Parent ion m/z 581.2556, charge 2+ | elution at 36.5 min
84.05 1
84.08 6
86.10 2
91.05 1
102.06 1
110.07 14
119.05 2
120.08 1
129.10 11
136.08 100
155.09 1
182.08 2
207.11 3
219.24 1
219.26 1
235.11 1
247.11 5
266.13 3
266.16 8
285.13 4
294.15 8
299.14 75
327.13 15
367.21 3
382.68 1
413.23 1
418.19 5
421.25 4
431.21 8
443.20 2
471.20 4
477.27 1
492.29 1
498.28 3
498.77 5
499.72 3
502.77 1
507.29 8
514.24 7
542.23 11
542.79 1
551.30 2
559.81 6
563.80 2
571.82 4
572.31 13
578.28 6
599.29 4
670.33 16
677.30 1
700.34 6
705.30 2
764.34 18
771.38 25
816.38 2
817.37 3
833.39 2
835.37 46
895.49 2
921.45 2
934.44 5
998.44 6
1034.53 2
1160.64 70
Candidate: YYAGEFHKM[+15.9949] (99%)
Modified residues: oxidation on M9 | Elemental formula: C54H72N12O15S | Theoretical neutral mass: 1160.4961 Da | Precursor mass error: +0.5 ppm | Cleavages seen: 6 of 8 | Source protein: 1-phosphatidylinositol 3-phosphate 5-kinase (PIKFYVE, Q9Y2I7) | Precursor neutral mass: 1160.497 Da | Order not fixed by the main ion series: G4-E5, K8-M9
Fragment annotation: 136.08 [imm. Y]; 299.14 [a2]; 835.37 [y7]; 771.38 [y7-64]; 764.34 [y6]; 327.13 [b2]; 110.07 [imm. H]; 431.21 [y3]; 294.15 [y2]; 266.16 [internal HK]; 700.34 [y6-64]; 84.08 [imm. K-17]; 998.44 [y8]; 578.28 [y4]; 934.44 [y8-64]; 418.19 [y7(2+)]; 285.13 [internal FH]; 471.20 [internal GEFH]; 499.72 [y8(2+)]; 207.11 [internal YA-28]; 817.37 [y7-18]; 367.21 [y3-64]; 235.11 [internal YA]; 102.06 [imm. E]; 84.05 [imm. E-18]; 413.23 [internal FHK]; 382.68 [y6(2+)]; 120.08 [imm. F]

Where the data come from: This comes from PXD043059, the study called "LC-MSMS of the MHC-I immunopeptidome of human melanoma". Sample source (organism): Homo sapiens. Conditions of this sample: extract: MHC class I immunoprecipitated peptides. Sample preparation did not include digestion with a protease. Data were collected on orbitrap.